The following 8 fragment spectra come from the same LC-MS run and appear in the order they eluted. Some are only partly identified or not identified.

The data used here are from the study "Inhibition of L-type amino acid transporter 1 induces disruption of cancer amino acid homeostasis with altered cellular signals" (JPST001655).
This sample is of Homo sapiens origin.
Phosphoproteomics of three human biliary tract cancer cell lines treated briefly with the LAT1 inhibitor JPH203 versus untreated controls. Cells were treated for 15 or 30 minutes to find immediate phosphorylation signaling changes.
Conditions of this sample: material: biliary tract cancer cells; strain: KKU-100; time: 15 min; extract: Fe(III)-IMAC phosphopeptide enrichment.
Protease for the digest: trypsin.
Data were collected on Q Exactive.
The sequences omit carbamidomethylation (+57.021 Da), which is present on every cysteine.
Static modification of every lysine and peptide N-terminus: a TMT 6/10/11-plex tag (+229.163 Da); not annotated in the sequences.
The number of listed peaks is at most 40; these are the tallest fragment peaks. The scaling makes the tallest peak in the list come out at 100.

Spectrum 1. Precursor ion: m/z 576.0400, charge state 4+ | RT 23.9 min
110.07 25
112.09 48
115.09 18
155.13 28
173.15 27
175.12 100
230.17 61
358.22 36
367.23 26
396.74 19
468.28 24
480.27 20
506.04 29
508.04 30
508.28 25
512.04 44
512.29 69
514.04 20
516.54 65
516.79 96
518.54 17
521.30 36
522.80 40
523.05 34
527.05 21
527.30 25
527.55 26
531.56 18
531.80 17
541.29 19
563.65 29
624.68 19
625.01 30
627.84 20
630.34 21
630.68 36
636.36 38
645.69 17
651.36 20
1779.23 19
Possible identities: no reliable match

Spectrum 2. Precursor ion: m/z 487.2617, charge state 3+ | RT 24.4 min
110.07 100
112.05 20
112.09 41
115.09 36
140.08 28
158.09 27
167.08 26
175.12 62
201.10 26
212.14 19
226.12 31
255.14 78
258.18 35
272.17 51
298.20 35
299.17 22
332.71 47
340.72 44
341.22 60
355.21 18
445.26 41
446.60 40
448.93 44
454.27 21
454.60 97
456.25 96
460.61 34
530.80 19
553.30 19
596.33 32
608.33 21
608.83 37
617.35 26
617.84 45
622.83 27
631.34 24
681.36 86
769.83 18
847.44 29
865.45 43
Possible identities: no confident match

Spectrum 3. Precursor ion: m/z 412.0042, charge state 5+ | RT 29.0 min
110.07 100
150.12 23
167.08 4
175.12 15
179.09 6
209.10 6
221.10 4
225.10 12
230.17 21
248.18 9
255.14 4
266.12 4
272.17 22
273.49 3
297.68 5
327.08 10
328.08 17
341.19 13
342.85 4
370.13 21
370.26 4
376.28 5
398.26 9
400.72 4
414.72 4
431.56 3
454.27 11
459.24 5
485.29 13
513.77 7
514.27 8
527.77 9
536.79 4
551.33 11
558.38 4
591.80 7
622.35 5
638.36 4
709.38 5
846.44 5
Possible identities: unidentified

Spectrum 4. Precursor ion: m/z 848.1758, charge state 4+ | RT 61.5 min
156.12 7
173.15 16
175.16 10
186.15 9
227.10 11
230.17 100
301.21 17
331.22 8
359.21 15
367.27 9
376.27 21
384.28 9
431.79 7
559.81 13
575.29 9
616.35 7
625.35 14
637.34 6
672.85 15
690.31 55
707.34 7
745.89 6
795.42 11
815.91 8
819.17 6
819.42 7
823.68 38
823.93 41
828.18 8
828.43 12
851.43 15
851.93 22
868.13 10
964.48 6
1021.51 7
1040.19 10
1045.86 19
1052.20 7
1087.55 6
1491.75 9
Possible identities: no reliable match

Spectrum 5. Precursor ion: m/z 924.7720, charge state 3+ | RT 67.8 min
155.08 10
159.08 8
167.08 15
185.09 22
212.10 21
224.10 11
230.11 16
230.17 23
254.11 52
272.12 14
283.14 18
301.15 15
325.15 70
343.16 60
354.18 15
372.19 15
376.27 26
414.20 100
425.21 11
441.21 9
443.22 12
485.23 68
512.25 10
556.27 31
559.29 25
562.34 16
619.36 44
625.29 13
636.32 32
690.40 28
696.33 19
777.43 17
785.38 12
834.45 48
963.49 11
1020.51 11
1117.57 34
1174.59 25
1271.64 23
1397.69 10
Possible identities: no confident match

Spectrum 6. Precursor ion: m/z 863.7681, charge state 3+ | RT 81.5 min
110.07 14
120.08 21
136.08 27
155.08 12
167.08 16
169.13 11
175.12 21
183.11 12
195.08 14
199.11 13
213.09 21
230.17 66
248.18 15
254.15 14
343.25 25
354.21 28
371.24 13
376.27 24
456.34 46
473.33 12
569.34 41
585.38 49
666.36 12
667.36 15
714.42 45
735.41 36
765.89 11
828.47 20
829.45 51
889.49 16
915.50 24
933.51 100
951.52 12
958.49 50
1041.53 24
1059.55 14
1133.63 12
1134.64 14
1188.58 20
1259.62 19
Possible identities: none found

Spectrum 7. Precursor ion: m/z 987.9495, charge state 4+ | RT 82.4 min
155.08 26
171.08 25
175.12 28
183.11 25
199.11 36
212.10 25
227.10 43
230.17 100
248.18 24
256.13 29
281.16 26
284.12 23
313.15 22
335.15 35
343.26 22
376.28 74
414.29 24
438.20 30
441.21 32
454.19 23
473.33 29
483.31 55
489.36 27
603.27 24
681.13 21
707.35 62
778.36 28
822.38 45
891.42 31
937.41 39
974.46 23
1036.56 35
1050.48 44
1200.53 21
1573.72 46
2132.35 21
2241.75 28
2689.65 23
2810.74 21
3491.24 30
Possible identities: not identified

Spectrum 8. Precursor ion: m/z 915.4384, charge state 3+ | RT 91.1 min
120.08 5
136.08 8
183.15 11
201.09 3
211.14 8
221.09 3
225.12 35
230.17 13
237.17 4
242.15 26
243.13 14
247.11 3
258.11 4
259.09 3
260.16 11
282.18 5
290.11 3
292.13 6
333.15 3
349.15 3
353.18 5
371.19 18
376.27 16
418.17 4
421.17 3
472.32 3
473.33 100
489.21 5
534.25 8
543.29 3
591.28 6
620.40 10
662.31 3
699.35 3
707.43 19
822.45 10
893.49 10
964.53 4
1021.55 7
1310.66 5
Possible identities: unassigned